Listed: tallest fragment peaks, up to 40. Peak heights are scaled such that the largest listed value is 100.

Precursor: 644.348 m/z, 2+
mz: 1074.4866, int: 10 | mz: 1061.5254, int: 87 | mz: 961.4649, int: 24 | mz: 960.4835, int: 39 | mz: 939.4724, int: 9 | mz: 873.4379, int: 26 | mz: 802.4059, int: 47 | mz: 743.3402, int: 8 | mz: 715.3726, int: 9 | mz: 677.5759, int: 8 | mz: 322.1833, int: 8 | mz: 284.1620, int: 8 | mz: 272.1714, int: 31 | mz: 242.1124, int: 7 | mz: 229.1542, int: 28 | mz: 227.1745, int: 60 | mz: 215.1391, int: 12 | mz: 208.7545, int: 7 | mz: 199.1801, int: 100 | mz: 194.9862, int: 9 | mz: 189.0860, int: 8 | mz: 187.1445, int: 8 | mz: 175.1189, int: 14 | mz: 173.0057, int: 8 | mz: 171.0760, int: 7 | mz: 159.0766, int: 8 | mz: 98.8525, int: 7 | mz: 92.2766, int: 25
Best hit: ILTSASSNELPR (prob. 99%)
Mods: none
Molecular formula: C54H94N16O20
Calculated monoisotopic mass: 1286.6830 Da
Bond coverage: 7 of 11
Order not fixed by the main ion series: S7-L10
Marked peaks: 199.1801 [a2], 1061.5254 [y10], 227.1745 [b2], 802.4059 [y7], 960.4835 [y9], 272.1714 [y2], 873.4379 [y8], 175.1189 [y1], 215.1391 [internal LT], 715.3726 [y6], 189.0860 [internal TS], 187.1445 [internal LT-CO], 159.0766 [internal SA], 171.0760 [internal TS-H2O]

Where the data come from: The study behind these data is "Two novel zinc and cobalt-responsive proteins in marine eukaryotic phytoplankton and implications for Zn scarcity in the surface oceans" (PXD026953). Conditions of this sample: organism: Thalassiosira pseudonana; strain: CCMP1335; material: whole cells; treatment: zinc added (no cobalt); time: log phase; medium: EDTA-buffered trace metal seawater medium. Proteins were subjected to digestion with trypsin. The instrument was Q Exactive.